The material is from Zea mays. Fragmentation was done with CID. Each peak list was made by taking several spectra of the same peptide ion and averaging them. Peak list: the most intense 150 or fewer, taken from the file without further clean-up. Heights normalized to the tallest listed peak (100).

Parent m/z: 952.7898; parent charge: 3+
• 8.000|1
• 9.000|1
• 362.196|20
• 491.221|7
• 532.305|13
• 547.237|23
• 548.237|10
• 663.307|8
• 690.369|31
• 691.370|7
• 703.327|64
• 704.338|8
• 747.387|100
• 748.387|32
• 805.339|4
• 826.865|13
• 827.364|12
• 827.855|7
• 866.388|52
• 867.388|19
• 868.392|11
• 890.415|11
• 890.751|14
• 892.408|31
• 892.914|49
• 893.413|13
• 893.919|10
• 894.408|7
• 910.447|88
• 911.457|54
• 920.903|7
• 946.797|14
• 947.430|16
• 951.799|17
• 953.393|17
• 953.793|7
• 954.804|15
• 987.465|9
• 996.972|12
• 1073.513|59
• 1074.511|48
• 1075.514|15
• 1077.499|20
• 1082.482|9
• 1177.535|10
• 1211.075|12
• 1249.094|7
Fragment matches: 362.196 is y(4), 532.305 is y(6) +GI, 690.369 is y(8) +GT, 747.387 is y(9) +G, 910.447 is y(10) +Y, 1073.513 is y(11) +Y, 947.430 is y(18)++, 1077.499 is y(20)++ +YP, 547.237 is b(5), 703.327 is b(7) +GV, 866.388 is b(8) +Y, 1177.535 is b(11) +PDV, 987.465 is y(19)-NH3++, 1211.075 is y(23)-H2O++, 548.237 is b(5) 13C, 691.370 is y(8) 13C, 704.338 is b(7) 13C, 748.387 is y(9) 13C, 867.388 is b(8) 13C, 868.392 is b(8) 13C2, 911.457 is y(10) 13C, 1074.511 is y(11) 13C, 1075.514 is y(11) 13C2
Top candidate: NVFGEGVYPDVFMTNLYYGGTGIAGSK
Probability correct: 0.90
Alternatives: nothing close
PTMs: none
Formula: C131H190N30O40S
Theoretical neutral mass: 2855.3476 Da
Backbone bonds with an ion: 11 of 26
Residues whose order the peaks leave open: N1-E5, G6-V7, D10-V11, F12-L16, G20-T21, G22-I23, A24-K27